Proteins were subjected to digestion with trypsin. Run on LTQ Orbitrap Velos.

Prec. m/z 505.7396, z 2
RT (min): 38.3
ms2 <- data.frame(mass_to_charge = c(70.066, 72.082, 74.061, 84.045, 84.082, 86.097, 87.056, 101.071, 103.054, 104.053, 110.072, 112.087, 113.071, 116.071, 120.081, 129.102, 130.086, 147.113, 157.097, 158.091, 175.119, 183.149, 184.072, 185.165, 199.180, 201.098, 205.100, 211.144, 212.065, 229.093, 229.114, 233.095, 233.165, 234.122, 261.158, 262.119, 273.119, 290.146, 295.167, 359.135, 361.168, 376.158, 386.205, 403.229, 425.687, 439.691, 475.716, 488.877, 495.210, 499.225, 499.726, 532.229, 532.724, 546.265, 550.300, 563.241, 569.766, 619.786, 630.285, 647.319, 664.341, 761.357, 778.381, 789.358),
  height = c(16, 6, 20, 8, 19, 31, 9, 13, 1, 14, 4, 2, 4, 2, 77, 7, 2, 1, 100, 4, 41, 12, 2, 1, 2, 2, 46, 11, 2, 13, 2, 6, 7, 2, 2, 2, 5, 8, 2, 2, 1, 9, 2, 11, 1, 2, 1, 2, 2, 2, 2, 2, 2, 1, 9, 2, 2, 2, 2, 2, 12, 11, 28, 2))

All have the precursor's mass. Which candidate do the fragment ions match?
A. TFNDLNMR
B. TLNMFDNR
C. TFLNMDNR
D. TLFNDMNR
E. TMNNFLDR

E, which is TMNNFLDR. b and y ions matched to peaks: 1 for A, 1 for B, 1 for C, 1 for D and 7 for E.

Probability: 99%
Ion assignments:
imm(F): 120.081
a2+: 205.100
y1+: 175.119
imm(L/I): 86.097
y6+: 778.381
a1+: 74.061
imm(M): 104.053
int(NN): 229.093
y5+: 664.341
y3+: 403.229
y6-NH3+: 761.357
y4+: 550.300
imm(N): 87.056
int(NNF): 376.158
y2+: 290.146
int(FL-CO): 233.165
b2+: 233.095
y2-NH3+: 273.119
y1-NH3+: 158.091
y3-NH3+: 386.205
imm(R-NH3): 112.087
int(NF-CO): 234.122
y5-NH3+: 647.319
int(FL): 261.158
int(NN-CO): 201.098
int(NF): 262.119